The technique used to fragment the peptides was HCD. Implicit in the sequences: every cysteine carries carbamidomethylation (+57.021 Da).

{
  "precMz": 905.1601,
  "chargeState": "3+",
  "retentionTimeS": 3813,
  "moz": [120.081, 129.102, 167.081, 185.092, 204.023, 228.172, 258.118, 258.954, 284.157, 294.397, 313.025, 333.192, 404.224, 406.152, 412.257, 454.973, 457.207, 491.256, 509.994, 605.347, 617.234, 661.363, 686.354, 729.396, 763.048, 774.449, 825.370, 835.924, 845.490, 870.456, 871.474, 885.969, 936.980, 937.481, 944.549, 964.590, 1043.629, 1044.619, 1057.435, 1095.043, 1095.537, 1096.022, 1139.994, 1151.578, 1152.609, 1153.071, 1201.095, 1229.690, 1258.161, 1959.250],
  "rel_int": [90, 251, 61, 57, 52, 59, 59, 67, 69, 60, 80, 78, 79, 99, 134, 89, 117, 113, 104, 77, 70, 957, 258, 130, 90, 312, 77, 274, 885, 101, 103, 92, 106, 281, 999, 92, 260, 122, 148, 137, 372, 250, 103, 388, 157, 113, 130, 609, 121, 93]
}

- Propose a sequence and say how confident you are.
  PSVKPPFDIGFEGIGEVVALGLSASAR, near certain, 99%

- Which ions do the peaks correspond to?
  333.192 -> y3 | 404.224 -> y4 | 491.256 -> y5 | 661.363 -> y7 | 774.449 -> y8 | 845.490 -> y9 | 944.549 -> y10 | 1043.629 -> y11 | 1229.690 -> y13 | 185.092 -> b2 | 284.157 -> b3 | 412.257 -> b4 | 686.354 -> b13++ | 835.924 -> b16++ | 167.081 -> b2-H2O | 228.172 -> int(VK) | 457.207 -> int(PPFD) | 120.081 -> immonium F

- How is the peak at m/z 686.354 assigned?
  m/z 686.354 is assigned as b13++, that is, the first 13 residues (PSVKPPFDIGFEG), charge 2+.

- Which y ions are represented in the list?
  y3, y4, y5, y7, y8, y9, y10, y11 and y13.

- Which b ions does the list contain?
  b2, b3, b4, b13 and b16.